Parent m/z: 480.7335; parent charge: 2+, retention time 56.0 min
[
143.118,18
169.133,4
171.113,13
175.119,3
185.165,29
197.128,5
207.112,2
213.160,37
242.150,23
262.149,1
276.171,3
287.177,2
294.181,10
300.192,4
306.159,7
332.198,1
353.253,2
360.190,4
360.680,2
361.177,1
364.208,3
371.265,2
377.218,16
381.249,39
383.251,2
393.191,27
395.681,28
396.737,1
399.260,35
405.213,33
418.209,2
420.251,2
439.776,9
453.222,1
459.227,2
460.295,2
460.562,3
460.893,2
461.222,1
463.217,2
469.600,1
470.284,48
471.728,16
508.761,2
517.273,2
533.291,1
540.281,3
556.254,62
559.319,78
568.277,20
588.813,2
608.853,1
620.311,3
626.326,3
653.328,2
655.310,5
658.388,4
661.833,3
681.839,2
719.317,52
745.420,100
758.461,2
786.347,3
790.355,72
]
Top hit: GLAYYSMR, 99%
Modifications: none; Calculated monoisotopic mass: 959.4535 Da; Intensity explained: 46%; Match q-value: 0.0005; Residues whose order the peaks leave open: G1-L2
Peak identities:
790.355 y6
556.254 y4
719.317 y5
405.213 b4
395.681 y6^2+
393.191 y3
242.150 b3
568.277 b5
143.118 a2
377.218 a4
471.728 precursor-H2O^2+
171.113 b2
306.159 y2
655.310 b6
175.119 y1
786.347 b7
540.281 a5

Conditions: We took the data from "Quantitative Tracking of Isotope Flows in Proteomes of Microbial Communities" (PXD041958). The enzyme used for digestion was trypsin. Fragmentation was carried out by CID, with LTQ Orbitrap Velos as the instrument.